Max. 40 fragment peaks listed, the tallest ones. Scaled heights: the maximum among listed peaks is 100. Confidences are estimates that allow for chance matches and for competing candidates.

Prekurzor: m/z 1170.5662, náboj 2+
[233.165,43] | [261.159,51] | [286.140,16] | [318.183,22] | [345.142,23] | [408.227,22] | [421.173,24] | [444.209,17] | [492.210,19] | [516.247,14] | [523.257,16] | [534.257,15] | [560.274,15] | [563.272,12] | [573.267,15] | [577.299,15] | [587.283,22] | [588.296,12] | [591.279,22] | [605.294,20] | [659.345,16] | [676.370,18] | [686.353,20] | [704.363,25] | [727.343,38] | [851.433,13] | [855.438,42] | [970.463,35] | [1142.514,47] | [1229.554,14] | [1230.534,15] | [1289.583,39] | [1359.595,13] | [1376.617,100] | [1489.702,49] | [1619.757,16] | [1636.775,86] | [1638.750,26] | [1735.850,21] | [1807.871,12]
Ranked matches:
* LFGTDAVFLSFGDDKGFDFNK (almost certain, 99%)
Modified residues: none
Monoisotopic mass: 2339.1110 Da
Error: +2.9 ppm
Share of listed intensity explained: 80%
Residues whose order the peaks leave open: L1-F2, T4-D5, G12-D13, G16-F17, F19-K21
Assigned peaks:
- y(3), 408.227
- y(4), 523.257
- y(6), 727.343
- y(7), 855.438
- y(8), 970.463
- y(10), 1142.514
- y(11), 1289.583
- y(12), 1376.617
- y(13), 1489.702
- y(14), 1636.775
- y(15), 1735.850
- b(2), 261.159
- b(3), 318.183
- b(5), 534.257
- b(6), 605.294
- b(7), 704.363
- b(8), 851.433
- y(12)-NH3, 1359.595
- b(5)-H2O, 516.247
- b(6)-H2O, 587.283
- b(7)-H2O, 686.353
- a(2), 233.165
- a(6), 577.299
- a(7), 676.370
- internal DAV, 286.140
- internal GTDA, 345.142
- internal FGTD, 421.173

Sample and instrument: Origin (species): Bombyx mori. Sample details: material: whole animal; time: pupa, day 3 post-pupation; stage: pupa. enzyme=trypsin. Spectra were acquired by HCD fragmentation; the instrument was Orbitrap Exploris 480.